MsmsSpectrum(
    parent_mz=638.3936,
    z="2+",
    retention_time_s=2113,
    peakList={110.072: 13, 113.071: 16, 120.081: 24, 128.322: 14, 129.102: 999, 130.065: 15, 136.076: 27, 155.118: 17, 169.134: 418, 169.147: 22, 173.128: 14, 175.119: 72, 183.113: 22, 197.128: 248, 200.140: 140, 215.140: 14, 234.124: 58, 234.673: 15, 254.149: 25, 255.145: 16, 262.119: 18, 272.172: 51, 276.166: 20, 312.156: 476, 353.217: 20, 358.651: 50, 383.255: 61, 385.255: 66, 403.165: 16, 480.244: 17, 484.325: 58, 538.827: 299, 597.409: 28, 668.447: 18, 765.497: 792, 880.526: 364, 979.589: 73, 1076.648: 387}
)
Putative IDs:
1. AKPVDPALVLPR	99%
PTMs: none | Error: +1.2 ppm | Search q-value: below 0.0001
Peak identities:
765.497 → y7
312.156 → int. PVD
169.134 → int. PV-CO
1076.648 → y10
880.526 → y8
538.827 → y10 2+
197.128 → int. PV
200.140 → b2
979.589 → y9
175.119 → y1
385.255 → y3
383.255 → y7 2+
484.325 → y4
272.172 → y2
597.409 → y5
183.113 → b2-NH3
668.447 → y6
480.244 → int. PVDPA
255.145 → y2-NH3

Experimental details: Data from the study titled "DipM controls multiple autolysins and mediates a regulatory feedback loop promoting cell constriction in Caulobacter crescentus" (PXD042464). The analysed material came from Caulobacter vibrioides. Protease for the digest: trypsin. Instrument and fragmentation method: Q Exactive Plus, HCD.